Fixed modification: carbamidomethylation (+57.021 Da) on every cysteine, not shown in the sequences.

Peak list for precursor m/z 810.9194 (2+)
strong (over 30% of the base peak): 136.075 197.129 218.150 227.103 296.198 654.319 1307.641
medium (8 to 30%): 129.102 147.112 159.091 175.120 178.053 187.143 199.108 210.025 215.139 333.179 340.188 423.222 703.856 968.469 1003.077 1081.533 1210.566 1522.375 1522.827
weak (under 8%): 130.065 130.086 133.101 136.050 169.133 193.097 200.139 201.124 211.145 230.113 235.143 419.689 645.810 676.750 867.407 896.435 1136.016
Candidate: ITVPELTQQMFDAK - firm, 99%
PTMs: none
Elemental formula: C72H117N17O23S
Calculated mass: 1619.8229 Da
Error: +0.8 ppm
Matched intensity: 72%
Bond coverage: 9 of 13
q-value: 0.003
Protein match: Tubulin beta chain (tubB, P32256)
Residues: 289-302
Organism: Dictyostelium discoideum
Peaks accounted for:
* 129.102 = y(1)-H2O
* 130.086 = y(1)-NH3
* 147.112 = y(1)
* 187.143 = a(2)
* 197.129 = b(2)-H2O
* 199.108 = PE-CO internal
* 200.139 = y(2)-H2O
* 201.124 = y(2)-NH3
* 215.139 = b(2)
* 218.150 = y(2)
* 227.103 = PE internal
* 230.113 = TQ internal
* 296.198 = b(3)-H2O
* 333.179 = y(3)
* 340.188 = PEL internal
* 645.810 = y(11)-NH3++
* 654.319 = y(11)++
* 703.856 = y(12)++
* 867.407 = y(7)
* 968.469 = y(8)
* 1081.533 = y(9)
* 1210.566 = y(10)
* 1307.641 = y(11)

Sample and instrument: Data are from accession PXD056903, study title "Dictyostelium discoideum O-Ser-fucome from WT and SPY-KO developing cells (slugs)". organism=Dictyostelium discoideum. The digesting enzyme was trypsin. Acquisition details: instrument Q Exactive Plus, fragmentation HCD.